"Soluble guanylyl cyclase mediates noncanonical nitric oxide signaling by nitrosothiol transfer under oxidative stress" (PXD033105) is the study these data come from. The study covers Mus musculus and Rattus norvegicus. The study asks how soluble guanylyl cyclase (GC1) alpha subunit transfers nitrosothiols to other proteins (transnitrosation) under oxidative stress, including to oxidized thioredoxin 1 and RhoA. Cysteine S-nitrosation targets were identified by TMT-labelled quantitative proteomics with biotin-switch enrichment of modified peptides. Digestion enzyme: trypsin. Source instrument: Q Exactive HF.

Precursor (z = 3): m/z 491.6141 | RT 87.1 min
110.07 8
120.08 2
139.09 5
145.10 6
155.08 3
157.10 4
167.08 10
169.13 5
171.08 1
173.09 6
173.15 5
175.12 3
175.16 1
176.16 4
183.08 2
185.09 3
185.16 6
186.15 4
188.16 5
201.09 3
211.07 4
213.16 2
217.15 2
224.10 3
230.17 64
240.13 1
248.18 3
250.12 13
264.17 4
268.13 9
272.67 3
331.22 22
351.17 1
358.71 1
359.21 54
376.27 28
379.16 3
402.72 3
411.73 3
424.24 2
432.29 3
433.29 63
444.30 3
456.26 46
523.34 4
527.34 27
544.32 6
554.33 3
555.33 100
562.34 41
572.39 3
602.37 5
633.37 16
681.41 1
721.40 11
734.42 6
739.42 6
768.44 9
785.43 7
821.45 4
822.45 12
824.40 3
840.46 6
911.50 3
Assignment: (tmt)-EPVPSTAEGK(tmt), probability 0.99
Modifications: a TMT 6/10/11-plex tag on the N-terminus and a TMT 6/10/11-plex tag on K10; Calculated monoisotopic mass: 1471.8288 Da; Precursor mass error: -5.7 ppm; Bonds covered: 9 of 9; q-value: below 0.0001; Protein match: Caveolae-associated protein 2 (Cavin2, Q66H98); Protein's organism: Rattus norvegicus; Precursor neutral mass: 1471.820 Da; Residues the ladder does not order: none
Marked peaks: {"555.33": "b3", "230.17": "tag ion", "433.29": "y2", "359.21": "b1", "456.26": "b2", "562.34": "y3", "376.27": "y1", "527.34": "a3", "331.22": "a1", "633.37": "y4", "822.45": "b6-H2O", "721.40": "b5-H2O", "167.08": "int(PS-H2O)", "173.09": "int(TA)", "544.32": "y3-H2O", "145.10": "int(TA-CO)", "840.46": "b6", "739.42": "b5", "734.42": "y5", "821.45": "y6", "157.10": "int(PS-CO)", "201.09": "int(AE)", "155.08": "int(TA-H2O)", "272.67": "y3-H2O++", "185.09": "int(PS)", "911.50": "b7", "217.15": "y2++", "183.08": "int(AE-H2O)", "358.71": "y5-H2O++"}